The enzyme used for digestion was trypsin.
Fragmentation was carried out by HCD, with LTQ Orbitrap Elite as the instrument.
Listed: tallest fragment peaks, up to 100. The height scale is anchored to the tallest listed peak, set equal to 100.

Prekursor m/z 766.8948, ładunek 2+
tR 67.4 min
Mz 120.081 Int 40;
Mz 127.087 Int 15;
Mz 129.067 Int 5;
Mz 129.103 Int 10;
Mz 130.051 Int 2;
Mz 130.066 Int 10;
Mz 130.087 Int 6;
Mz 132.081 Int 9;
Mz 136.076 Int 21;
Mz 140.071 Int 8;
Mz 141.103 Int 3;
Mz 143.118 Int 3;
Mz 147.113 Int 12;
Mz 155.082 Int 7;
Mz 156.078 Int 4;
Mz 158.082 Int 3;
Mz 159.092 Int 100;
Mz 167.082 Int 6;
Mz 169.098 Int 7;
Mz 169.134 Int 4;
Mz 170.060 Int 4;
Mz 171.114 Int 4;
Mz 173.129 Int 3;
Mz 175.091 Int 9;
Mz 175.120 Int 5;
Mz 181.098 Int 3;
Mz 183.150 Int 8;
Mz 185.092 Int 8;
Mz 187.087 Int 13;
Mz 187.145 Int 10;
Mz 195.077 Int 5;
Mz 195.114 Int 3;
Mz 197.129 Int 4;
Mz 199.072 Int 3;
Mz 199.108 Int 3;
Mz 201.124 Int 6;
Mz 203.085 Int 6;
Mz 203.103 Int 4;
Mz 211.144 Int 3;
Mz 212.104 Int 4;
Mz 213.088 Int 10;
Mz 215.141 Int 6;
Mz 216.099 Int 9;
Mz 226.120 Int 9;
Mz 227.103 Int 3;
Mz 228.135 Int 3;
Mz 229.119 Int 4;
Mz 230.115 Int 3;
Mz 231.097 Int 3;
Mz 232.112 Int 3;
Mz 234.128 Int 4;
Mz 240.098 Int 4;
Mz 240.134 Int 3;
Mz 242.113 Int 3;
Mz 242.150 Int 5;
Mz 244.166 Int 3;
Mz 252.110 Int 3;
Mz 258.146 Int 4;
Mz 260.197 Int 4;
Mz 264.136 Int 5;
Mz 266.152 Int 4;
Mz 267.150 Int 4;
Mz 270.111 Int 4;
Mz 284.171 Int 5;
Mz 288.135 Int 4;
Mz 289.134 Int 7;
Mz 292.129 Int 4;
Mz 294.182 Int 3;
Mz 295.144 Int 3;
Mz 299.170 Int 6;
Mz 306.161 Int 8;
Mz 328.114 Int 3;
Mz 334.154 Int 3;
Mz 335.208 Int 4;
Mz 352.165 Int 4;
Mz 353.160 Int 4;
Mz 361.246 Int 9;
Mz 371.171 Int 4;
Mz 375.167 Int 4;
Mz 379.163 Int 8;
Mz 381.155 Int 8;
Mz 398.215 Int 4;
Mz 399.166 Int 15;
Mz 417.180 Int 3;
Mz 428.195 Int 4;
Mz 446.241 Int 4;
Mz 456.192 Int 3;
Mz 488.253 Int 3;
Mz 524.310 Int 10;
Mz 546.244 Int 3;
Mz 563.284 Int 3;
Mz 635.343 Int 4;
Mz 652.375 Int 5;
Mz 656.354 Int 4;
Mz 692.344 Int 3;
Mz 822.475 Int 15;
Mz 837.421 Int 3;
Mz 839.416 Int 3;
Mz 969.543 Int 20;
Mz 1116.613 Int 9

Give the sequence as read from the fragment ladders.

Neutral precursor mass: 1531.775 Da, from m/z 766.8948 at charge 2+.

The y ladder begins at 19.018 (water plus a proton) and is read from the C-terminus:
y1 147.113: +128.095 = K
y2 260.197: +113.084 = L/I
y3 361.246: +101.049 = T
y4 524.310: +163.064 = Y
y5 652.375: +128.065 = Q
y7 822.475: +170.100 = a gap that fits A + V, or G + L/I (order open)
y8 969.543: +147.068 = F
y9 1116.613: +147.070 = F
Subtracting the last y ion from MH+: 416.17 = a gap, not read here

Reading the b ions from the N-terminus, with a proton (1.007) as the start:
b2 231.097: +230.090 = a gap that fits E + T, or M + V (order open)
b3 417.180: +186.083 = W

Together the steps give [230.090]WFF[170.100]QYTLK, with each open stretch written as its mass. Any L could be I.

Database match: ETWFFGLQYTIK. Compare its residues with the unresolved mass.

The gap of 230.090 is ET, calculated 230.090.
The gap of 170.100 is GL, calculated 170.106.
Total: 1531.771 Da calculated, 1531.775 Da from the precursor.

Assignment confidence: 99%
Peaks accounted for: immonium F (120.081); y1-H2O (129.103); y1-NH3 (130.087); immonium Y (136.076); internal-GL-CO (143.118); y1 (147.113); immonium W (159.092); internal-GL (171.114); internal-TI-CO (187.145); internal-TI-H2O (197.129); a2 (203.103); b2-H2O (213.088); internal-TI (215.141); b2 (231.097); internal-LQ (242.150); y2 (260.197); internal-QY-CO (264.136); internal-FF-CO (267.150); internal-TW (288.135); internal-QY (292.129); internal-FF (295.144); internal-GLQ (299.170); internal-WF-CO (306.161); internal-WF (334.154); internal-FFG (352.165); y3 (361.246); b3-H2O (399.166); b3 (417.180); internal-FGLQ (446.241); y4 (524.310); y5-NH3 (635.343); y5 (652.375); y7 (822.475); y8 (969.543); y9 (1116.613)